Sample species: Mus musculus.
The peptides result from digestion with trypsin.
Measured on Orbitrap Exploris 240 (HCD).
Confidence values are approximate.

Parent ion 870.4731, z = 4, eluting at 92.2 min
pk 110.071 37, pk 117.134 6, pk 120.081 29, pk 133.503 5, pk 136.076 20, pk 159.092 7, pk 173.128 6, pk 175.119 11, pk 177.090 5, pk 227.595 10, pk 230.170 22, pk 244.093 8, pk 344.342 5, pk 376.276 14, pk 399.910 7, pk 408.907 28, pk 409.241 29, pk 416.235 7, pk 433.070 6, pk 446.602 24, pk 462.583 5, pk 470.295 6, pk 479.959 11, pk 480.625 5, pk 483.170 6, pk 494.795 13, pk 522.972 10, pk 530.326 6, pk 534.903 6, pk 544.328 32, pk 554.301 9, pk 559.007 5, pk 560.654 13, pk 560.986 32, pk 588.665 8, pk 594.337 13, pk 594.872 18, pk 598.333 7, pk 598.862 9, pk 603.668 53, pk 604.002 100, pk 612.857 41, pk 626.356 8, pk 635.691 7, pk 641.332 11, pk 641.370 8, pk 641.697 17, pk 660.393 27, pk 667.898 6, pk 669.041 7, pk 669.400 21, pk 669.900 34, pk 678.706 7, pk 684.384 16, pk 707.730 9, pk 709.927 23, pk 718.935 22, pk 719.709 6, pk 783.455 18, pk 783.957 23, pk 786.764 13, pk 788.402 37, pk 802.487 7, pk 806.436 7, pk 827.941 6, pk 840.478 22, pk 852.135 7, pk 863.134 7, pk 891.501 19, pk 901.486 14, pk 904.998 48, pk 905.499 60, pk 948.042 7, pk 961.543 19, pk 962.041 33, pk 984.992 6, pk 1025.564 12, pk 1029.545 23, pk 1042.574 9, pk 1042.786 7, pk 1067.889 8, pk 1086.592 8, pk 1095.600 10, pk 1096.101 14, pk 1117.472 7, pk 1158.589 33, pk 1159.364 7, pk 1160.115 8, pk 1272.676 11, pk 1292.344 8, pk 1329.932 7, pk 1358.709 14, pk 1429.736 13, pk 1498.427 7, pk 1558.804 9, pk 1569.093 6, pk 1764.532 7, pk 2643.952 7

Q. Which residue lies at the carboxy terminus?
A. That is arginine (R).

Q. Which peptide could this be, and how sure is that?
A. {"(tmt)-ADK(tmt)QSVHLVENEIQASIEQIFSHLER": "99%"}

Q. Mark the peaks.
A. 110.07 -> imm(H) | 120.08 -> imm(F) | 175.12 -> y1 | 230.17 -> whole tag | 244.09 -> internal-EN | 408.91 -> b7^3 | 409.24 -> b7^3+i | 416.24 -> b2 | 446.60 -> b8^3 | 494.80 -> b5^2 | 544.33 -> b6^2 | 554.30 -> y4 | 560.65 -> b11^3 | 603.67 -> b12^3 | 604.00 -> b12^3+i | 612.86 -> b7^2 | 641.33 -> y5 | 660.39 -> b8-H2O^2 | 669.40 -> b8^2 | 669.90 -> b8^2+i | 707.73 -> b15^3 | 709.93 -> b9-H2O^2 | 718.94 -> b9^2 | 783.46 -> b10^2 | 783.96 -> b10^2+i | 788.40 -> y6 | 840.48 -> b11^2 | 901.49 -> y7 | 905.00 -> b12^2 | 905.50 -> b12^2+i | 961.54 -> b13^2 | 962.04 -> b13^2+i | 1025.56 -> b14^2 | 1029.55 -> y8 | 1095.60 -> b16-H2O^2 | 1096.10 -> b16-H2O^2+i | 1158.59 -> y9 | 1358.71 -> y11 | 1429.74 -> y12

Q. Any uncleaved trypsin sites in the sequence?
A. Yes: after K3 (1 in all).

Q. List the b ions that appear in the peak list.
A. b2, b5, b6, b7, b8, b9, b10, b11, b12, b13, b14 and b15.

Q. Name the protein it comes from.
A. Golgi SNAP receptor complex member 2 (Gosr2, O35166), residues 25 to 50.

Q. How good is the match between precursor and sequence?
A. Calculation gives m/z 870.4728, hence an error of +0.3 ppm.